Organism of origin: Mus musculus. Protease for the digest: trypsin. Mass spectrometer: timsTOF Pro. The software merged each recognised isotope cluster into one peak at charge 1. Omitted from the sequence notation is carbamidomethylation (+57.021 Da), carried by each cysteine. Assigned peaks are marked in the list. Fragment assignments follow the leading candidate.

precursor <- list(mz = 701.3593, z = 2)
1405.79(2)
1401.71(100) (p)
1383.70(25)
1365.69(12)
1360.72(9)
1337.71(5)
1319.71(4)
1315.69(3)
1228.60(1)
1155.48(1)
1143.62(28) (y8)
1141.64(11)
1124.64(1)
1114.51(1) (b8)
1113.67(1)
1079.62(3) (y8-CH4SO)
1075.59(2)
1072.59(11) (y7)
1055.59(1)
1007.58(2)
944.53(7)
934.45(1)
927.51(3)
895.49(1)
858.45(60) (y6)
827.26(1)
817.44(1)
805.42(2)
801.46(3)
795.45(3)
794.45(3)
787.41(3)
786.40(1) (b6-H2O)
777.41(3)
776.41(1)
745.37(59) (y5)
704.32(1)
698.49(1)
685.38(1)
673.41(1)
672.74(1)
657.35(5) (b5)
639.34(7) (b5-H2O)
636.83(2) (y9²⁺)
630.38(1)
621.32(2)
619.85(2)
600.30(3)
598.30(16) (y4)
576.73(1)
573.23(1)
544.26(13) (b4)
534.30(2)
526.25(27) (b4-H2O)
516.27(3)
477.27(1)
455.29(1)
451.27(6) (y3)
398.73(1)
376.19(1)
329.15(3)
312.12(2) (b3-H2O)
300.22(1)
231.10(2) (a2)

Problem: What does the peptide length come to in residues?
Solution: It has 10 residues.

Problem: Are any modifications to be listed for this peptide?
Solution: Yes. Mods: hydroxyisobutyrylation on K4 and oxidation on M7.

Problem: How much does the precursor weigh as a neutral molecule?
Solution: 1400.704 Da, calculated as (m/z − 1.00728) × 2.

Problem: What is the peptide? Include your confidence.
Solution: EEAK(+86.04)LFM(+15.99)YLR
Assignment confidence: high, 90%

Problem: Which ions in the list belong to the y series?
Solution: y3, y4, y5, y6, y7, y8 and y9.